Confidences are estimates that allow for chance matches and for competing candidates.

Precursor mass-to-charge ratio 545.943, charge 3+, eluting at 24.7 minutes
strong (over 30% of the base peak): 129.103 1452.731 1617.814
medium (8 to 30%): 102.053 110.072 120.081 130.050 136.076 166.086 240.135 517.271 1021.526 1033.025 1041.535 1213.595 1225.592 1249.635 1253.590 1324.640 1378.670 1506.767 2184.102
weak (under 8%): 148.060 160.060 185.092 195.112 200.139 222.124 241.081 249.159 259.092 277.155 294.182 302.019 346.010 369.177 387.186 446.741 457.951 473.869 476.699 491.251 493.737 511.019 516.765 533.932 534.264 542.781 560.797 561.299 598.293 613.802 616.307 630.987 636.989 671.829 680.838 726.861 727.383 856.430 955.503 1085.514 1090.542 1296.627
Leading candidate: EKEEVEFRSHAKF
Assignment confidence: 99%
Other candidates: none
Mods: none
Formula: C73H110N20O23
Calculated monoisotopic mass: 1634.8053 Da
Matched intensity: 36%
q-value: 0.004
Protein: Gastric inhibitory polypeptide (Gip, P48756)
Matched peaks:
110.072: immonium H
120.081: immonium F
166.086: y1
185.092: b3-H2O^2
240.135: b2-H2O
277.155: y2-NH3
294.182: y2
369.177: b3-H2O
387.186: b3
446.741: y7^2
560.797: y9^2
616.307: y10-H2O^2
671.829: b11^2
680.838: y11-H2O^2
726.861: b12-H2O^2
1021.526: y8
1249.635: y10
1253.590: b10-H2O
1324.640: b11-H2O
1378.670: y11
1452.731: b12-H2O
1506.767: y12

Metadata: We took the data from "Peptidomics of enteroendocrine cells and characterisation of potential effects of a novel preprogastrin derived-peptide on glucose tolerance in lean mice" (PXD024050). organism=Mus musculus. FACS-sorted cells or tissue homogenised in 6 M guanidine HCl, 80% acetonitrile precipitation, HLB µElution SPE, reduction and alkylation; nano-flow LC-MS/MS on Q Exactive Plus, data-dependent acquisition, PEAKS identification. A protease was not used on the sample before the peptides were measured.